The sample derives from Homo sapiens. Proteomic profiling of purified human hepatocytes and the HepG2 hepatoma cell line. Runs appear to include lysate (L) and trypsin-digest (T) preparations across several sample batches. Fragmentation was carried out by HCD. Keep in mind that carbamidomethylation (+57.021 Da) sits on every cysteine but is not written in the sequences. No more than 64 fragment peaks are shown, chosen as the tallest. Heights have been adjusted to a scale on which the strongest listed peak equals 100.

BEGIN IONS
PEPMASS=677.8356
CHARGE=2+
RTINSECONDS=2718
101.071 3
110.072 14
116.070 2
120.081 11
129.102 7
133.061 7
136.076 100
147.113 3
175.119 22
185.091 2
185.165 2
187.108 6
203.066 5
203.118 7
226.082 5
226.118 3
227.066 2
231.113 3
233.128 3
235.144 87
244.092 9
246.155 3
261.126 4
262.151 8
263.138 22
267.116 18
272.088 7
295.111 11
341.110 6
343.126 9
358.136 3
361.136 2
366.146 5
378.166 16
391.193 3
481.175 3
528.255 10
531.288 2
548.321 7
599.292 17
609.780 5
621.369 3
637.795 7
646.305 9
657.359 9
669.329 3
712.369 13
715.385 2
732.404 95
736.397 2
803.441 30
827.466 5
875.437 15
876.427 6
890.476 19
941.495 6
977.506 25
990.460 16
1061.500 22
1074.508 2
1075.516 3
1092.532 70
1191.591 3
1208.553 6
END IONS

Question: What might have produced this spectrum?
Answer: YVDSSAPSPYLR (confidence 0.99)

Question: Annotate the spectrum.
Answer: y1 175.119, y4 548.321, y6 732.404, y7 803.441, y8 890.476, y9 977.506, y10 1092.532, y11 1191.591, b2 263.138, b3 378.166, y4-NH3 531.288, a2 235.144, prec-NH3(2+) 669.329, internal PS 185.091, internal DS 203.066, internal PY-CO 233.128, internal PY 261.126, internal DSSA 361.136, Y immonium 136.076

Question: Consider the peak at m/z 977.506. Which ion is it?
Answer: The peak at m/z 977.506 belongs to y9, i.e. the last 9 residues (SSAPSPYLR), charge 1+.

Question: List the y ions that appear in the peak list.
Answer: y1, y4, y6, y7, y8, y9, y10 and y11.